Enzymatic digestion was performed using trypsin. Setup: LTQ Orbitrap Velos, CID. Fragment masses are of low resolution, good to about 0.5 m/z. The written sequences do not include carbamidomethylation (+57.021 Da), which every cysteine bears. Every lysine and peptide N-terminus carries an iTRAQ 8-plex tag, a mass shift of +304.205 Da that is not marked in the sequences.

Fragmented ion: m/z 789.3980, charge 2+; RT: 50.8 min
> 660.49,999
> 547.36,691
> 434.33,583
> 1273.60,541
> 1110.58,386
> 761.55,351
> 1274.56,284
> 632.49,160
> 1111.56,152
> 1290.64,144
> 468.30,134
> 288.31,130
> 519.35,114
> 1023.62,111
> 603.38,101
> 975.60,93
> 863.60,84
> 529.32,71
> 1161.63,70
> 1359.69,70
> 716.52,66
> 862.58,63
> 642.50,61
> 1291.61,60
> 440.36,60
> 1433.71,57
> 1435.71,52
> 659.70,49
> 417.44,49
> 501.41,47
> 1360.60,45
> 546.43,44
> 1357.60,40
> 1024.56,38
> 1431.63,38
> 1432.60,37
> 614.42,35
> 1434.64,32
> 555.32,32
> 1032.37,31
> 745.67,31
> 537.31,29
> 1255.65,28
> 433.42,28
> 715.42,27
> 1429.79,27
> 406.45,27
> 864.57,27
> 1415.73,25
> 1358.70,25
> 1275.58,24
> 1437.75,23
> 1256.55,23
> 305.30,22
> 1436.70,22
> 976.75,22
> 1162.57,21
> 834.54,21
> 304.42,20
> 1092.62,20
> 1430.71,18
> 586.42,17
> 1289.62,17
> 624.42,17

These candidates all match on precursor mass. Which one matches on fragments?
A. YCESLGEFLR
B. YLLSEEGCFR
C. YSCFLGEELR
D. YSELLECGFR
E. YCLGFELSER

C, peptide YSCFLGEELR. b and y ions that find a matching peak: 5 for A, 4 for B, 16 for C, 5 for D and 5 for E.

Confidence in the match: firm
Peak annotations:
- 288.31: y2
- 417.44: y3
- 440.36: a1
- 468.30: b1
- 529.32: y4-NH3
- 537.31: b2-H2O
- 546.43: y4
- 555.32: b2
- 586.42: y5-NH3
- 603.38: y5
- 715.42: b3
- 716.52: y6
- 834.54: a4
- 862.58: b4
- 863.60: y7
- 864.57: y7 isotope
- 975.60: b5
- 976.75: b5 isotope
- 1023.62: y8
- 1024.56: y8 isotope
- 1092.62: y9-H2O
- 1110.58: y9
- 1111.56: y9 isotope
- 1161.63: b7
- 1162.57: b7 isotope
- 1290.64: b8
- 1291.61: b8 isotope